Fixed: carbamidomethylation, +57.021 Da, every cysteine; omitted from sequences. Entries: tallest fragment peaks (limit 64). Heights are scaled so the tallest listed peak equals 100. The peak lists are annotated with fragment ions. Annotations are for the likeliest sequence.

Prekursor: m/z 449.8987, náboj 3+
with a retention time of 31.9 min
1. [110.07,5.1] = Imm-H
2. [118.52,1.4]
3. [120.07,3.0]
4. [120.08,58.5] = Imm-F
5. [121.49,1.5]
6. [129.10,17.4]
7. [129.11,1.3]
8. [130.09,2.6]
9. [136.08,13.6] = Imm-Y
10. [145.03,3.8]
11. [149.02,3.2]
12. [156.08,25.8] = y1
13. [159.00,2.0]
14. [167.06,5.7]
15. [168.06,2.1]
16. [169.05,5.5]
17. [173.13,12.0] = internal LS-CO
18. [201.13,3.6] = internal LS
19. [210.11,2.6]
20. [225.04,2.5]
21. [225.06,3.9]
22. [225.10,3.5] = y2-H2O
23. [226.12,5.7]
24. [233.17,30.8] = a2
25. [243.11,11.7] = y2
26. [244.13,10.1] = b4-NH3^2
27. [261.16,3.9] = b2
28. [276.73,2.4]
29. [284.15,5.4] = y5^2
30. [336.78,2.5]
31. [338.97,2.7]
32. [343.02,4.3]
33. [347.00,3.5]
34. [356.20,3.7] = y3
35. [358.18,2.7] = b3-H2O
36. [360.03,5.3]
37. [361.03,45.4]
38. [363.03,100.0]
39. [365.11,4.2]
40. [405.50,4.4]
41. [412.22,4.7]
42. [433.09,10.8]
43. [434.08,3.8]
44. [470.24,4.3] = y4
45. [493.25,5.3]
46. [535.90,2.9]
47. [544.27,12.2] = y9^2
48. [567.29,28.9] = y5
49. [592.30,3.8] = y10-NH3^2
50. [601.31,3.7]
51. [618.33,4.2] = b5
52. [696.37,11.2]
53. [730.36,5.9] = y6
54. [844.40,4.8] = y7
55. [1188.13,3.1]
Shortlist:
  FIDKNYPNLSH (prob. 0.99)
PTMs: none
Calculated monoisotopic mass: 1346.6619 Da
Intensity explained: 47%

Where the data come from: The specimen is from Homo sapiens. Frag. method: HCD.